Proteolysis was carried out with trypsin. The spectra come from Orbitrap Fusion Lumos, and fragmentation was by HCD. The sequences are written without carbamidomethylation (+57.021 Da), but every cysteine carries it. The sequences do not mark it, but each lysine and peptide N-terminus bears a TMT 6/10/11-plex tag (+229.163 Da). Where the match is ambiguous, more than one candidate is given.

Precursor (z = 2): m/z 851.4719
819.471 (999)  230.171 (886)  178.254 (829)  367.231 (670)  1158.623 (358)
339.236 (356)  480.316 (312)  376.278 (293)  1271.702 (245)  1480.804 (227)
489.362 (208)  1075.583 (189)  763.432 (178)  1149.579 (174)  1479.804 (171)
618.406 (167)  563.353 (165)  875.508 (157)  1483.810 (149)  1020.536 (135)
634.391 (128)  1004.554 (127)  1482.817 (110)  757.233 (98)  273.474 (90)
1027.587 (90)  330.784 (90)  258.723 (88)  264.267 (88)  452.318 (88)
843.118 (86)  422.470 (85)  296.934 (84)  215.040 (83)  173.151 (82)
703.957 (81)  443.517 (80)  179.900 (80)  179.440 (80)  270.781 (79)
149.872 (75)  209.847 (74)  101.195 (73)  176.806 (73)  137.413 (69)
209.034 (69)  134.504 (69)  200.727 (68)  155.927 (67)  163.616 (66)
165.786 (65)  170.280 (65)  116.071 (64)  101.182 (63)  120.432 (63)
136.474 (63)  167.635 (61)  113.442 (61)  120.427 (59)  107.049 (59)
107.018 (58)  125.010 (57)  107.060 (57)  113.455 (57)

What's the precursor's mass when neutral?
1700.929 Da, where the mass equals 2 times (m/z − 1.00728).

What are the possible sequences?
1) HLM(ox)AEEQELK (confident)

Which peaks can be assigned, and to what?
y1 376.278 | y2 489.362 | y3 618.406 | y5 875.508 | y6 1004.554 | y7 1075.583 | b1 367.231 | b2 480.316 | y8-CH4SO 1158.623 | b3-CH4SO 563.353 | b4-CH4SO 634.391 | b5-CH4SO 763.432 | b7-CH4SO 1020.536 | b8-CH4SO 1149.579 | a1 339.236 | a2 452.318 | precursor-CH4SO++ 819.471 | whole tag 230.171

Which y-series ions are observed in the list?
y1, y2, y3, y5, y6 and y7.

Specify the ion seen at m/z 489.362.
m/z 489.362 is due to y2, that is, the last 2 residues (LK), charge 1+.

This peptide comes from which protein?
Chromosome partition protein Smc (smc, B8FRR8), residues 727 to 736.

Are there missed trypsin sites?
No missed sites.